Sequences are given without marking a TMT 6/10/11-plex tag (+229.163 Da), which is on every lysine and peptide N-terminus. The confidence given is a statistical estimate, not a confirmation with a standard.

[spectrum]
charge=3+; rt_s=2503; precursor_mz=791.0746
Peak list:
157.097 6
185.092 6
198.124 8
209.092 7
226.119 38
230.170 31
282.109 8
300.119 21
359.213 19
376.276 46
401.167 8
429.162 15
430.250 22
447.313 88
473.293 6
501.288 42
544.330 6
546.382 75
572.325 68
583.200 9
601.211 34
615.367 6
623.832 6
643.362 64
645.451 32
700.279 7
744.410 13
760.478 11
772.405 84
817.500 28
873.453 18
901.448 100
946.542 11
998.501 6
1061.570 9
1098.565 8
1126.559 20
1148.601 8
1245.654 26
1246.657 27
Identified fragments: 157.097 PS-CO internal, 185.092 PS internal, 198.124 PQ-CO internal, 226.119 PQ internal, 230.170 cleaved tag, 282.109 PSD-H2O internal, 300.119 PSD internal, 359.213 b1, 376.276 y1, 401.167 AAEE internal, 429.162 PSDE internal, 430.250 b2, 447.313 y2, 473.293 a3, 501.288 b3, 544.330 a4, 546.382 y3, 572.325 b4, 601.211 PSDEGD internal, 615.367 a5, 643.362 b5, 645.451 y4, 744.410 a6, 760.478 y5, 772.405 b6, 817.500 y6, 873.453 a7, 901.448 b7, 946.542 y7, 998.501 b8, 1061.570 y8, 1098.565 a9, 1126.559 b9, 1148.601 y9, 1245.654 y10, 1246.657 y10 isotope
Plausible peptides:
#1 EAAAAEEPQPSDEGDVVAK (secure, 99%)
Molecular formula: C95[13C]8H165N23[15N]2O38
Error: +2.7 ppm
Matched intensity: 97%
Backbone bonds with an ion: 18 of 18
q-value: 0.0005
Taxon: Drosophila melanogaster
Precursor neutral mass: 2370.202 Da

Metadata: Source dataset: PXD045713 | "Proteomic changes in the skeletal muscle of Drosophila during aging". Origin (species): Drosophila melanogaster. Enzyme: trypsin. Fragmentation: HCD; instrument: Orbitrap Fusion.